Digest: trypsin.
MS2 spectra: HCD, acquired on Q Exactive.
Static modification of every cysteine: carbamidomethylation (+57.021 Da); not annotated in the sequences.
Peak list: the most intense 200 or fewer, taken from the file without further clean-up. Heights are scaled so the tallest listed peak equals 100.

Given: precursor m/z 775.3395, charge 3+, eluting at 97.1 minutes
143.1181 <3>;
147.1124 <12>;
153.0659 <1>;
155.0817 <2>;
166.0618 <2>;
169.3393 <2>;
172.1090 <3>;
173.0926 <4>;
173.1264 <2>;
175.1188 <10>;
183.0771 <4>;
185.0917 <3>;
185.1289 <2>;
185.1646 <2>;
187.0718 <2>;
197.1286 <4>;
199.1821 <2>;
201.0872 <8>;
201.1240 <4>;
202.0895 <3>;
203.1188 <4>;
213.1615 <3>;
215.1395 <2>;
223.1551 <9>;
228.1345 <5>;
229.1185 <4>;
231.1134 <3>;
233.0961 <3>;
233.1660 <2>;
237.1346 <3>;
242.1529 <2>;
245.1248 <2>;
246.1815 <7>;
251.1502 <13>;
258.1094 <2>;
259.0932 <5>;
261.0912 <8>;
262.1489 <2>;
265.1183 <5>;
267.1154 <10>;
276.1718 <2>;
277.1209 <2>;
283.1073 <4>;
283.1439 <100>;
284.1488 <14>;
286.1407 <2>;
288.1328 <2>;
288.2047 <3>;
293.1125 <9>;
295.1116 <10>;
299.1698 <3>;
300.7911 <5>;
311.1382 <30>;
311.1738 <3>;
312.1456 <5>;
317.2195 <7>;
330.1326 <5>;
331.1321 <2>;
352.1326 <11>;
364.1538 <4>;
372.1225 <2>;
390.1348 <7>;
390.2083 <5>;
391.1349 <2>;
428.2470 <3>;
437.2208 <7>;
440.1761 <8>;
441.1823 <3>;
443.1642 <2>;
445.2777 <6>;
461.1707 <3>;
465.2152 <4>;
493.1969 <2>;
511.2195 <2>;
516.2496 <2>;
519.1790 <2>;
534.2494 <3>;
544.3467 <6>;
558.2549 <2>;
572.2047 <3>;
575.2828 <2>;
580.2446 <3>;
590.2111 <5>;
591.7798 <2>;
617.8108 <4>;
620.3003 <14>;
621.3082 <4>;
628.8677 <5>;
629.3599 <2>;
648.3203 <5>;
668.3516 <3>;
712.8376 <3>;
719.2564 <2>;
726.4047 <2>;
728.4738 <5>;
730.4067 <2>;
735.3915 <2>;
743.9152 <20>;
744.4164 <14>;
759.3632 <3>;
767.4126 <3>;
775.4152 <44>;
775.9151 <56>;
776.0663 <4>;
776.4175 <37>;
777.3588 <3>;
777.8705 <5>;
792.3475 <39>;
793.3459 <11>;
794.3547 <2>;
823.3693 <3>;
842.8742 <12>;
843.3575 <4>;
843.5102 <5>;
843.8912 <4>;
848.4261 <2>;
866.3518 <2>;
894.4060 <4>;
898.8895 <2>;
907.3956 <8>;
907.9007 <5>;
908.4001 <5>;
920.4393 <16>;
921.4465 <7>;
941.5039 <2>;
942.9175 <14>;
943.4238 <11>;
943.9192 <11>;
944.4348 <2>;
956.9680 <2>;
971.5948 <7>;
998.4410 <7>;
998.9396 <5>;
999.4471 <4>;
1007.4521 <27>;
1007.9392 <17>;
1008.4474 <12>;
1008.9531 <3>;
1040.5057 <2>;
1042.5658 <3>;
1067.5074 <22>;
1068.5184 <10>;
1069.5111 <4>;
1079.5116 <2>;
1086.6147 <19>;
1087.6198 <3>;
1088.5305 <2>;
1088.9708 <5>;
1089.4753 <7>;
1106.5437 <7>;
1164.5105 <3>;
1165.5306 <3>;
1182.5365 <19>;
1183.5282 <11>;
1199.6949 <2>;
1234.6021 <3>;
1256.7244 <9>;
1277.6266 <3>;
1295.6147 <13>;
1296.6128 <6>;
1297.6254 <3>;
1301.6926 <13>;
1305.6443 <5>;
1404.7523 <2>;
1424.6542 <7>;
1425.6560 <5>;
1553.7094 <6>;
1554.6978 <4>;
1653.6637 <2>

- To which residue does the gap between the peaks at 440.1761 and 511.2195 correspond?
  The peaks are 71.0434 apart, matching alanine (A) with residue mass 71.0371.

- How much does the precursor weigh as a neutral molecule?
  The value is 2322.997 Da, the product of (m/z − 1.00728) and 3.

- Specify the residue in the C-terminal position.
  It is arginine (R).

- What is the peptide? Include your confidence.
  FYEAEMEELDFKGDTEQSR
Estimated probability: 0.99

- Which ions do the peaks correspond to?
  173.09 -> EA-CO internal | 175.12 -> y1 | 183.08 -> EA-H2O internal | 201.09 -> EA internal | 201.12 -> LD-CO internal | 202.09 -> EA internal 13C | 229.12 -> LD internal | 233.10 -> EM-CO internal | 245.12 -> y2-NH3 | 258.11 -> EQ internal | 259.09 -> EE internal | 261.09 -> EM internal | 262.15 -> y2 | 265.12 -> YE-CO internal | 276.17 -> FK internal | 283.14 -> a2 | 284.15 -> a2 13C | 293.11 -> YE internal | 311.14 -> b2 | 372.12 -> EME-H2O internal | 390.13 -> EME internal | 390.21 -> y3 | 391.13 -> EME internal 13C | 440.18 -> b3 | 441.18 -> b3 13C | 461.17 -> EAEM internal | 511.22 -> b4 | 534.25 -> y9++ | 591.78 -> y10++ | 620.30 -> y5 | 621.31 -> y5 13C | 648.32 -> y11++ | 712.84 -> y12++ | 777.36 -> y13++ | 792.35 -> y7 | 793.35 -> y7 13C | 794.35 -> y7 13C2 | 842.87 -> y14++ | 898.89 -> y15-NH3++ | 907.40 -> y15++ | 907.90 -> y15++ 13C | 908.40 -> y15++ 13C2 | 920.44 -> y8 | 921.45 -> y8 13C | 942.92 -> y16++ | 943.42 -> y16++ 13C | 943.92 -> y16++ 13C2 | 998.44 -> y17-H2O++ | 998.94 -> y17-H2O++ 13C | 999.45 -> y17-H2O++ 13C2 | 1007.45 -> y17++ | 1067.51 -> y9 | 1068.52 -> y9 13C | 1088.97 -> y18++ | 1089.48 -> y18++ 13C | 1164.51 -> y10-H2O | 1182.54 -> y10 | 1277.63 -> y11-H2O | 1295.61 -> y11 | 1296.61 -> y11 13C | 1297.63 -> y11 13C2 | 1424.65 -> y12 | 1425.66 -> y12 13C | 1553.71 -> y13
Probably co-isolated: M(ox)FGIDKDAIVQAVK (2+), giving 147.11 -> y1 | 246.18 -> y2 | 295.11 -> b2 | 317.22 -> y3 | 352.13 -> b3 | 445.28 -> y4 | 465.22 -> b4 | 544.35 -> y5 | 580.24 -> b5 | 823.37 -> b7 | 894.41 -> b8 | 1086.61 -> y10 | 1199.69 -> y11 | 1256.72 -> y12 | 1305.64 -> b12